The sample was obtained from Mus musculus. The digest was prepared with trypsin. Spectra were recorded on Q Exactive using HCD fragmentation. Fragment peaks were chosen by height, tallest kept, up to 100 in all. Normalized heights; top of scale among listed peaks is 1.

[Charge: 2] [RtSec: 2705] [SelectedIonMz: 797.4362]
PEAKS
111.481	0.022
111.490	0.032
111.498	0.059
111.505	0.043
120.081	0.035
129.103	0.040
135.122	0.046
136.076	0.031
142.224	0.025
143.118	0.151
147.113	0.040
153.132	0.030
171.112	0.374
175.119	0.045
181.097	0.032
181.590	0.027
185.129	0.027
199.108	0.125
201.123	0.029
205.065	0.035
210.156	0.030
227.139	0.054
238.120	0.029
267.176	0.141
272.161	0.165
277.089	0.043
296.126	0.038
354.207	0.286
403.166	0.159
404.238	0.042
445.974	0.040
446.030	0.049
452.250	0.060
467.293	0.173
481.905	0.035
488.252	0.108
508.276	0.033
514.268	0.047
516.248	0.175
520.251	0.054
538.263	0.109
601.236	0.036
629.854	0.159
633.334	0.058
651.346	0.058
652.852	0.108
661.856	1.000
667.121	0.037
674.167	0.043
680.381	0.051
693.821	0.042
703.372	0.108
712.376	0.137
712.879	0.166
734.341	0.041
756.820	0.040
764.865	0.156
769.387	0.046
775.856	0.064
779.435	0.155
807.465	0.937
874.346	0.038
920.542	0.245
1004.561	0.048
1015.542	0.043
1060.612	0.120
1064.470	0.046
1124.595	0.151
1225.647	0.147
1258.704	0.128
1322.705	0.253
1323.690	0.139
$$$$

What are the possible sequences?
1. GLTPTGM[Oxidation]LPSGVLSGGK[Label:13C(6)], 0.99

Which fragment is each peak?
y14++ 661.856; y9+ 807.465; b2+ 171.112; y4+ 354.207; y14+ 1322.705; y10+ 920.542; int. PTGM[Oxidation]L 516.248; y5+ 467.293; y15++ 13C 712.879; b3+ 272.161; int. PTGM[Oxidation] 403.166; y14-CH4SO++ 629.854; a2+ 143.118; y12+ 1124.595; y13+ 1225.647; y3+ 267.176; y15++ 712.376; y14-CH4SO+ 1258.704; int. TP 199.108; y12-CH4SO+ 1060.612; y15-H2O++ 703.372; y14-H2O++ 652.852; b5-H2O+ 452.250; y15-CH4SO++ 680.381; y1-H2O+ 135.122; b8-H2O+ 769.387; y9++ 404.238; int. GM[Oxidation] 205.065; int. TP-H2O 181.097; y1+ 153.132; y2+ 210.156; int. LS 201.123

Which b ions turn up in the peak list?
b2 and b3.